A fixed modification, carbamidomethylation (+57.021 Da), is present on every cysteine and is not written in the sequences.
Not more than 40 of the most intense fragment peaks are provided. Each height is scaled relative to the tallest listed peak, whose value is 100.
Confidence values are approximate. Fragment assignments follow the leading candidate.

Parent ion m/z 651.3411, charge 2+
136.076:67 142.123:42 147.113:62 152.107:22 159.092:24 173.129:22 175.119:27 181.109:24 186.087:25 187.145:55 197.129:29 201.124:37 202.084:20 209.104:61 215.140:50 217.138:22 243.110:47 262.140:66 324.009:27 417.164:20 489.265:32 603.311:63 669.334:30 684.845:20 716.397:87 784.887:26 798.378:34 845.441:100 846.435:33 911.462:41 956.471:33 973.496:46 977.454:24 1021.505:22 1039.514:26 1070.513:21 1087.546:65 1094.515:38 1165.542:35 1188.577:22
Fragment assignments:
| m/z | ion |
|---|---|
| 147.113 | y1 |
| 187.145 | a2 |
| 197.129 | b2-H2O |
| 215.140 | b2 |
| 243.110 | internal-NQ |
| 262.140 | y2 |
| 489.265 | y4 |
| 603.311 | y5 |
| 716.397 | y6 |
| 845.441 | y7 |
| 956.471 | y8-NH3 |
| 973.496 | y8 |
| 1070.513 | y9-NH3 |
| 1087.546 | y9 |
| 1188.577 | y10 |
What it could be:
1. LTNQELNNIDK (very high)
Mass error: +4.1 ppm
Matched intensity: 50%
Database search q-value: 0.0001
Observed mass: 1300.668 Da
Order not fixed by the main ion series: N8-I9
Likely co-fragmented peptide: LSNAAETDIQLEHEQQK, 3+, precursor 651.99. Ions: b2 201.124, y5 669.334, y6 798.378, y7 911.462, y8 1039.514

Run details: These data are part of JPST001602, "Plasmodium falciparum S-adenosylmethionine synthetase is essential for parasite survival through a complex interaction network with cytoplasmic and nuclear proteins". Biotin labelling (50 µM); streptavidin bead enrichment; SP3 tryptic digestion; nanoLC on HSS-T3 C18 with a 40-min gradient; Orbitrap Exploris 480 positive-mode DDA Top10; label-free quantification in MaxQuant; three technical replicates. Sample details: organism: Plasmodium falciparum; strain: NF54; extract: streptavidin pull-down of biotinylated proteins; method: nanoLC-MS/MS Orbitrap Exploris 480 DDA positive mode. Protease: trypsin. Precursor fragmentation: HCD.